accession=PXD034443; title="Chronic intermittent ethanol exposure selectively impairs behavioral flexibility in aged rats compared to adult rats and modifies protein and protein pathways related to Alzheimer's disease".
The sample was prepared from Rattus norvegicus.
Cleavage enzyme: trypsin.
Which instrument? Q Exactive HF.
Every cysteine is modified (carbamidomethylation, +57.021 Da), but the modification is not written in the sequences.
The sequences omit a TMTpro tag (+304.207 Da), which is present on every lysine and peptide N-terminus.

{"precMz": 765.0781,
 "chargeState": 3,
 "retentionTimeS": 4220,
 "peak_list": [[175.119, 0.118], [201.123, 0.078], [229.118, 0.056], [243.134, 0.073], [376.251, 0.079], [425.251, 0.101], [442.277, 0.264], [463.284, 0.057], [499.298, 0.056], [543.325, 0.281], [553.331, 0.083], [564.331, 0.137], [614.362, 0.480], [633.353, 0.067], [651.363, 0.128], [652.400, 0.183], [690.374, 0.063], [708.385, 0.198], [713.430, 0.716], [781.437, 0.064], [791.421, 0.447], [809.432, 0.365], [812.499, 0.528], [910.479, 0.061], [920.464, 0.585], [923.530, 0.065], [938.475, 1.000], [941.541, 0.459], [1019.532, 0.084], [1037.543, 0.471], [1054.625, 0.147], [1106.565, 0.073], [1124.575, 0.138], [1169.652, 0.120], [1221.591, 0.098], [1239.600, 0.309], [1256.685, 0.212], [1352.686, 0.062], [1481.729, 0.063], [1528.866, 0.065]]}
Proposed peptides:
  ASTSGTEVSDLEVVATPVAR (firm, 99%)
PTMs: only the fixed ones; Precursor mass error: -0.4 ppm; Matched intensity: 96%; Bond coverage: 17 of 19; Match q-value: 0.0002; Protein's organism: Rattus norvegicus; Measured neutral mass: 2292.212 Da
Annotated peaks:
mz,ion
175.119,y_1
201.123,int. EV-28
229.118,int. EV
243.134,int. LE
376.251,b_1
425.251,y_4-17
442.277,y_4
463.284,b_2
543.325,y_5
564.331,b_3
614.362,y_6
633.353,b_4-18
651.363,b_4
690.374,b_5-18
708.385,b_5
713.430,y_7
781.437,a_6
791.421,b_6-18
809.432,b_6
812.499,y_8
910.479,a_7
920.464,b_7-18
923.530,y_9-18
938.475,b_7
941.541,y_9
1019.532,b_8-18
1037.543,b_8
1054.625,y_10
1106.565,b_9-18
1124.575,b_9
1169.652,y_11
1221.591,b_10-18
1239.600,b_10
1256.685,y_12
1352.686,b_11
1481.729,b_12